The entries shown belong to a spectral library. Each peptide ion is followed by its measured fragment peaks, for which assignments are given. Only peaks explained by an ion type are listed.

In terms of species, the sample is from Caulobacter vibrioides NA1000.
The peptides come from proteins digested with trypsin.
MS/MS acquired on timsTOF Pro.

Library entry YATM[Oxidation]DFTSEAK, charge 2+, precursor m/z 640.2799
207.114[9] [a2]
235.108[14] [b2]
465.184[5] [b4-H2O]
483.186[4] [b4]
534.221[6] [b5-CH4SO]
535.273[14] [y5]
549.748[8] [y10-H2O++]
558.742[10] [y10++]
598.214[5] [b5]
608.280[8] [precursor-CH4SO++]
682.339[12] [y6]
797.370[33] [y7]
880.407[8] [y8-CH4SO]
944.401[12] [y8]
1027.441[10] [y9-H2O]
1045.451[100] [y9]
1116.484[5] [y10]
1279.551[87] [precursor]
P(correct): 99%

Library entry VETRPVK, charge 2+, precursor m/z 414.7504
229.116[2] [b2]
258.156[3] [internal-TR]
325.220[1] [y3-H2O]
343.234[7] [y3]
369.189[3] [internal-ETR-H2O]
387.198[8] [internal-ETR]
454.278[4] [internal-TRPV]
484.251[2] [internal-ETRP]
486.267[10] [b4]
499.334[10] [y4]
555.324[6] [a5]
565.305[4] [b5-H2O]
582.372[4] [y5-H2O]
583.322[11] [b5]
583.355[8] [y5-NH3]
600.382[81] [y5]
654.392[21] [a6]
682.390[13] [b6]
711.407[25] [y6-H2O]
729.424[100] [y6]
828.498[12] [precursor]
P(correct): 99%

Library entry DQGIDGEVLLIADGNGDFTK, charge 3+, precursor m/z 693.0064
216.099[7] [a2]
301.113[11] [b3]
395.223[11] [y3]
414.198[7] [b4]
567.277[8] [y5]
664.297[7] [y6-NH3]
715.292[32] [b7]
738.340[32] [y7]
814.348[11] [b8]
836.350[7] [y8-NH3]
853.374[43] [y8]
924.405[100] [y9]
927.433[63] [b9]
1023.495[9] [b10-NH3]
1037.484[23] [y10]
1040.530[14] [b10]
1041.528[15] [b10 iso1]
1150.584[16] [y11]
1245.665[8] [y12-H2O]
P(correct): 99%